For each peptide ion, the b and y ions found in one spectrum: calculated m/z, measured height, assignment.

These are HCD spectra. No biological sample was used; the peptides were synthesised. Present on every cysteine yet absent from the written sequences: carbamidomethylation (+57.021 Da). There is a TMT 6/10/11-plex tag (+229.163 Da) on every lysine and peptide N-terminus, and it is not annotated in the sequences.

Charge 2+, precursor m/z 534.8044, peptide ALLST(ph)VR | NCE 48
175.119 100 y1+
274.187 27 y2+
301.207 61 b1+
414.291 90 b2+
527.375 33 b3+
614.407 5 b4+

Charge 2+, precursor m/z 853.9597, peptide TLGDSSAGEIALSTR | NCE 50
175.119 100 y1+
276.167 10 y2+
331.218 84 b1+
363.199 12 y3+
444.302 24 b2+
459.256 3 y9++
476.283 7 y4+
501.323 19 b3+
547.320 9 y5+
616.350 78 b4+
660.404 10 y6+
703.382 27 b5+
790.414 29 b6+
846.468 3 y8+
861.452 15 b7+
917.505 3 y9+
918.473 29 b8+
1047.516 16 b9+
1091.569 4 y11+

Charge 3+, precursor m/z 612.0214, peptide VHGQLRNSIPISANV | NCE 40
118.086 7 y1+
232.129 22 y2+
233.652 2 b2++
262.163 1 b3++
303.166 2 y3+
326.192 6 b4++
329.239 31 b1+
382.734 2 b5++
460.785 10 b6++
466.298 11 b2+
517.806 12 b7++
523.319 3 b3+
561.323 100 b8++
600.335 4 y6+
617.865 100 b9++
651.378 6 b4+
666.391 33 b10++
722.933 16 b11++
764.462 3 b5+
766.449 12 b12++
801.968 3 b13++
858.989 2 b14++
1121.638 2 b8+
1234.722 5 b9+

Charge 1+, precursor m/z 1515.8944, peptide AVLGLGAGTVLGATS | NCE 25
301.207 8 b1+
400.276 19 b2+
448.240 3 y5+
513.360 38 b3+
547.309 2 y6+
570.381 18 b4+
683.465 69 b5+
740.487 29 b6+
776.415 2 y9+
811.524 61 b7+
833.436 12 y10+
868.545 24 b8+
946.520 4 y11+
969.593 47 b9+
1003.542 13 y12+
1068.661 79 b10+
1116.626 9 y13+
1181.745 100 b11+
1215.694 4 y14+
1238.767 32 b12+
1309.804 56 b13+
1410.852 34 b14+

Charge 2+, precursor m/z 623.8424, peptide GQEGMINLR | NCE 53
175.119 94 y1+
287.192 43 b1+
288.203 16 y2+
402.246 8 y3+
415.250 56 b2+
515.330 4 y4+
544.293 49 b3+
601.314 100 b4+
703.392 5 y6+
732.355 20 b5+
832.435 1 y7+
845.439 1 b6+

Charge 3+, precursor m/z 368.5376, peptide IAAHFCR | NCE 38
175.119 38 y1+
310.142 16 y4++
311.697 4 b4++
335.150 24 y2+
343.254 54 b1+
345.661 1 y5++
381.179 2 y6++
414.291 100 b2+
482.218 61 y3+
485.328 55 b3+
619.277 8 y4+
622.387 2 b4+
690.314 3 y5+
761.351 6 y6+

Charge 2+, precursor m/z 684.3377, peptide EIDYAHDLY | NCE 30
182.081 1 y1+
359.213 1 b1+
479.745 13 b6++
537.259 100 b7++
547.251 3 y4+
587.324 12 b3+
593.801 11 b8++
750.387 8 b4+
821.424 22 b5+

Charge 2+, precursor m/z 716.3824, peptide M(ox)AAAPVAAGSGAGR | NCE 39
175.119 21 y1+
232.140 5 y2+
303.178 3 y3+
360.199 10 y4+
377.206 21 b1+
421.728 2 y10++
447.231 5 y5+
448.243 12 b2+
504.252 11 y6+
519.280 20 b3+
575.290 14 y7+
590.317 27 b4+
646.327 16 y8+
745.395 6 y9+
786.438 8 b6+
842.448 100 y10+
857.475 5 b7+
913.485 36 y11+
928.512 2 b8+
984.522 41 y12+
985.534 17 b9+
1055.559 58 y13+

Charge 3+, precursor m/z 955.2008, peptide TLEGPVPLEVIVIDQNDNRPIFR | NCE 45
175.119 41 y1+
266.666 1 y4++
322.187 9 y2+
331.218 58 b1+
344.716 1 y5++
401.738 19 y6++
435.271 3 y3+
444.302 38 b2+
532.324 44 y4+
573.345 53 b3+
580.302 7 y9++
630.366 100 b4+
688.425 2 y5+
727.419 21 b5+
802.468 7 y6+
826.487 80 b6+
1036.624 5 b8+
1159.597 2 y9+
1165.667 9 b9+
1264.735 2 b10+

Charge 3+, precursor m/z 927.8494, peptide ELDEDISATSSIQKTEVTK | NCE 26
359.213 57 b1+
376.276 57 y1+
472.297 14 b2+
477.323 29 y2+
576.392 29 y3+
582.374 29 y6++
587.324 71 b3+
646.403 29 y7++
702.945 14 y8++
705.434 14 y4+
716.366 14 b4+
746.461 14 y9++
806.482 43 y5+
831.393 100 b5+
876.019 14 y12++
919.535 43 y13++
944.477 29 b6+
976.077 43 y14++
988.533 29 b14++
1031.509 14 b7+
1033.591 14 y15++
1098.112 43 y16++
1102.547 14 b8+
1103.578 29 b16++
1153.112 14 b17++
1155.626 14 y17++
1163.740 14 y6+
1203.636 14 b18++
1212.168 14 y18++
1291.799 14 y7+

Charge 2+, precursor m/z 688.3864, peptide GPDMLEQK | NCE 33
287.192 28 b1+
376.276 24 y1+
499.271 100 b3+
504.334 33 y2+
545.294 5 y7++
630.312 14 b4+
633.377 20 y3+
743.396 13 b5+
746.461 13 y4+
872.439 25 b6+
877.501 73 y5+
1000.497 12 b7+
1089.581 15 y7+

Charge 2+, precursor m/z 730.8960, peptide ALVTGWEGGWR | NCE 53
175.119 38 y1+
301.207 100 b1+
361.198 3 y2+
414.291 59 b2+
418.220 2 y3+
475.241 15 y4+
513.360 18 b3+
604.284 2 y5+
614.407 7 b4+
671.429 7 b5+
847.385 1 y7+

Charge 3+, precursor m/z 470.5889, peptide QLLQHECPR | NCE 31
175.119 10 y1+
272.172 15 y2+
349.656 58 y5++
358.229 44 b1+
413.685 4 y6++
425.261 12 b5++
432.202 46 y3+
471.313 100 b2+
489.782 12 b6++
526.769 3 y8++
561.245 84 y4+
569.797 10 b7++
584.397 79 b3+
698.304 92 y5+
712.456 72 b4+
826.362 28 y6+
939.447 4 y7+
1052.531 1 y8+

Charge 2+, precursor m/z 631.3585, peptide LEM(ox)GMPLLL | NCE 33
132.102 3 y1+
245.186 22 y2+
343.254 2 b1+
455.323 13 y4+
472.297 2 b2+
619.332 2 b3+
676.354 48 b4+
807.394 100 b5+
904.447 2 b6+
1017.531 47 b7+
1130.615 3 b8+